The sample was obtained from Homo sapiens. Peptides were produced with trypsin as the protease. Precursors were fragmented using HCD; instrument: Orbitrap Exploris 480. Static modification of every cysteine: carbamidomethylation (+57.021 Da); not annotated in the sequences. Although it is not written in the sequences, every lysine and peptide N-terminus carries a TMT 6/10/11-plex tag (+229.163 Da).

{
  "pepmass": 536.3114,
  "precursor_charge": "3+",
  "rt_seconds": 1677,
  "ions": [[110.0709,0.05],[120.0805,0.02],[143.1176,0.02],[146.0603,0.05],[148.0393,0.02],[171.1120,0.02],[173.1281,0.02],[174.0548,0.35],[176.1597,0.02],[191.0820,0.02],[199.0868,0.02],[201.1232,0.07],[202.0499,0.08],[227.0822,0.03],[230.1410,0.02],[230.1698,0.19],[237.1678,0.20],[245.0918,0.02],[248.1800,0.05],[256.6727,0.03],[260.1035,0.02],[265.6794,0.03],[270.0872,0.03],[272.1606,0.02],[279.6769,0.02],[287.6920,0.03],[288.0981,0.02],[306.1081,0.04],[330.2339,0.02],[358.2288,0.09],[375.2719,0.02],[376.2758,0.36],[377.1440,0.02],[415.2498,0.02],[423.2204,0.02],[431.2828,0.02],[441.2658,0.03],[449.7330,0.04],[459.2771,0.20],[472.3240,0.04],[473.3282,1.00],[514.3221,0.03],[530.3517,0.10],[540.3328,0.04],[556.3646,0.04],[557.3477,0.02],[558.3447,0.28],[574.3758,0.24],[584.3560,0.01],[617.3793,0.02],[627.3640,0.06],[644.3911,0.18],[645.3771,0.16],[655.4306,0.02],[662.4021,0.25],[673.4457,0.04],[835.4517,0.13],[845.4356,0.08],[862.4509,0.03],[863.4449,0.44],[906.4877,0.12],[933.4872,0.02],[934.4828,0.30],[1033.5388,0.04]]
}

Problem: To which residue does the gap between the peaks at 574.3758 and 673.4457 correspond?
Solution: Gap 99.0699: valine (V), residue mass 99.0684.

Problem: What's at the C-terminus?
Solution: Lysine (K).

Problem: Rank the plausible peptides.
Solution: QTVSW[Dioxidation]AVTPK (90%)

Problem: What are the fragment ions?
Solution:
int. AV-CO: 143.1176
int. AV: 171.1120
int. TV-CO: 173.1281
int. TV: 201.1232
whole tag: 230.1698
y2 2+: 237.1678
int. AVT: 272.1606
y3 2+: 287.6920
int. SW[Dioxidation]-H2O: 288.0981
int. SW[Dioxidation]: 306.1081
a1: 330.2339
b1: 358.2288
y1: 376.2758
int. SW[Dioxidation]A: 377.1440
a2: 431.2828
b2-H2O: 441.2658
b2: 459.2771
y2: 473.3282
a3: 530.3517
b3-H2O: 540.3328
y3-H2O: 556.3646
y3-NH3: 557.3477
b3: 558.3447
y3: 574.3758
a4: 617.3793
b4-H2O: 627.3640
b4: 645.3771
y4-H2O: 655.4306
y4: 673.4457
a5: 835.4517
b5-H2O: 845.4356
b5: 863.4449
a6: 906.4877
b6: 934.4828